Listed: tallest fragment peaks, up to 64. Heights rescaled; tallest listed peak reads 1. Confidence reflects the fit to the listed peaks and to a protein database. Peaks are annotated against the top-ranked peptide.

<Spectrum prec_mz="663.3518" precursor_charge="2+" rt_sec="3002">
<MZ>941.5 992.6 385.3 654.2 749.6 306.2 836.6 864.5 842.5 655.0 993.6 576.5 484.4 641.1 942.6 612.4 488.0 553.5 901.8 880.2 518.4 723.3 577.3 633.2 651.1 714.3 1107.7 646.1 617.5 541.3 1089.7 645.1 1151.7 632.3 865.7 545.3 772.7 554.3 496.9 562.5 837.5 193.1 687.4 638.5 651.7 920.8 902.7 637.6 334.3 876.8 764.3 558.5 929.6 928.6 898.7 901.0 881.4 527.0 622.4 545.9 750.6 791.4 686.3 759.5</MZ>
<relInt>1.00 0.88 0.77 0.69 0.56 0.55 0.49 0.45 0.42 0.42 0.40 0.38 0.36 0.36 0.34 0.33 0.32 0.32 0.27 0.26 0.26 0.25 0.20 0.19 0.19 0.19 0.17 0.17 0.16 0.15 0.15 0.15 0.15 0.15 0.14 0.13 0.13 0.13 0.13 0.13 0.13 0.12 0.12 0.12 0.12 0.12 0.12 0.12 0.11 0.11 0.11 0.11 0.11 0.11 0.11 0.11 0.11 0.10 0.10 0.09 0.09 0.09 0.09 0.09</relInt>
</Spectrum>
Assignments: y3 385.3 | y4 484.4 | y5 612.4 | y6 749.6 | y7 864.5 | y8 992.6 | y8(2+) 496.9 | y9(2+) 553.5 | b2 334.3 | b4 577.3 | b5 714.3 | b6 842.5 | b7 941.5 | b9 1151.7 | b9(2+) 576.5 | a1 193.1 | a2 306.2 | parent-H2O(2+) 654.2 | y6+i 750.6 | y7+i 865.7 | b7+i 942.6 | y8+i 993.6
Peptide matches: {"(cam)-YLQDHQVPIR": "85%", "anything else": "15%"}
Mods: carbamidomethylation on the N-terminus; Molecular formula: C59H92N18O17; Calculated monoisotopic mass: 1324.6888 Da; Backbone bonds with an ion: 8 of 9; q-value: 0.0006; Species: Staphylococcus aureus; Neutral mass: 1324.689 Da

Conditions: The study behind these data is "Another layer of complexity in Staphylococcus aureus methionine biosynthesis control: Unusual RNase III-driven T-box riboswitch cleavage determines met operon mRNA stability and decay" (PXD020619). The specimen is from Staphylococcus aureus subsp. aureus str. Newman. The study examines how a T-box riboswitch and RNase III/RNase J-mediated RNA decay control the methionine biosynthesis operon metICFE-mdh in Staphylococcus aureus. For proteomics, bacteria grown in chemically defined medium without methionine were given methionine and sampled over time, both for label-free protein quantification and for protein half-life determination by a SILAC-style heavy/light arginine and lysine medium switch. Conditions of this sample: strain: Newman; material: cells; medium: chemically defined medium without methionine; treatment: methionine addition after methionine deprivation; dose: 10 mM methionine; time: 240 min after methionine addition; method: Orbitrap Elite, label-free. Digestion enzyme: trypsin. The spectra were recorded with CID fragmentation. The fragment scans are low resolution (about ±0.5 m/z).